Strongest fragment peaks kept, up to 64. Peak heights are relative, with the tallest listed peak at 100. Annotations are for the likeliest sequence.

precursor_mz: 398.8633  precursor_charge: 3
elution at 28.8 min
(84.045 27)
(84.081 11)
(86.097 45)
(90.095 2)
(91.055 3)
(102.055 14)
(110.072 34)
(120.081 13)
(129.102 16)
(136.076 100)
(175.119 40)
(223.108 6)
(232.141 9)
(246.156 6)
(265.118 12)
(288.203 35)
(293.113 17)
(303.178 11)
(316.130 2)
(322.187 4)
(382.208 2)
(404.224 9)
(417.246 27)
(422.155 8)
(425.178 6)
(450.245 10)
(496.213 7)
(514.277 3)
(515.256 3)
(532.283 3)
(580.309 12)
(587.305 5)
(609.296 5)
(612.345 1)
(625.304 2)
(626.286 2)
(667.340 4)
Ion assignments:
136.076: immonium Y
86.097: immonium L/I
175.119: y1
84.045: immonium E-H2O
293.113: b2
102.055: immonium E
265.118: a2
303.178: y3
404.224: y4
232.141: y2
422.155: b3
515.256: y5-NH3
514.277: y5-H2O
532.283: y5
Peptide call: YEELQQTAGR
Assignment confidence: 99%
Modifications: none; Theoretical neutral mass: 1193.5677 Da; Precursor mass error: +0.3 ppm; Intensity explained: 58%; Bond coverage: 7 of 9; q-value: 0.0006

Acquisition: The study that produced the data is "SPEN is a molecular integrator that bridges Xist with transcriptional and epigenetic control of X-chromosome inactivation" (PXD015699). Sample species: Mus musculus. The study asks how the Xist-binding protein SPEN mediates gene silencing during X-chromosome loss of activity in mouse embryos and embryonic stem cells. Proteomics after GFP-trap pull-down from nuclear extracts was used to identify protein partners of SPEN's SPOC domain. Recorded for this sample: material: nuclear extract; extract: GFP-trap immunoprecipitate. The digesting enzyme was trypsin. Acquired on Q Exactive HF-X with HCD.